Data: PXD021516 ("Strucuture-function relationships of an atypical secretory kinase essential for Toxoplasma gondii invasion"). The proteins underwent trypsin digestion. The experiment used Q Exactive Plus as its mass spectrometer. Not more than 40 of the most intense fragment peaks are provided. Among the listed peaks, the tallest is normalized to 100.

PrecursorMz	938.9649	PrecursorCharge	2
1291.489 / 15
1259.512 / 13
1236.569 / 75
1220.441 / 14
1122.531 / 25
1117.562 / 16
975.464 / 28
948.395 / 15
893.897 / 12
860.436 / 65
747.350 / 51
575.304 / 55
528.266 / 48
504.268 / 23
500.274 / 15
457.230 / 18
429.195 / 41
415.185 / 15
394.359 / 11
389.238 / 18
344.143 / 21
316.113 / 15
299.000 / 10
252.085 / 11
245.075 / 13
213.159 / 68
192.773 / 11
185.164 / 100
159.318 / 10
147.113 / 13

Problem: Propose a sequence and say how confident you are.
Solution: IVEDAINFDLGDADIEK 99%

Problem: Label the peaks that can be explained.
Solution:
a2 185.16
y11 1236.57
b2 213.16
y8 860.44
y5 575.30
y7 747.35
b5 528.27
internal EDAI 429.20
y9 975.46
y10 1122.53
y4 504.27
internal VED 344.14
y3 389.24
b4 457.23
internal EDA 316.11
a5 500.27
internal VEDA 415.19
y1 147.11
internal ED 245.08

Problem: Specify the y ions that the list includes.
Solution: y1, y3, y4, y5, y7, y8, y9, y10 and y11.

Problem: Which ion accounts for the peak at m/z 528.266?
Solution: That peak, m/z 528.266, is b5: the first 5 residues (IVEDA), charge 1+.

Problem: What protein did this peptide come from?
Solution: TBC domain containing protein (TGGT1_226550, A0A125YX09), residues 260 to 276.

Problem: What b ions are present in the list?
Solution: b2, b4 and b5.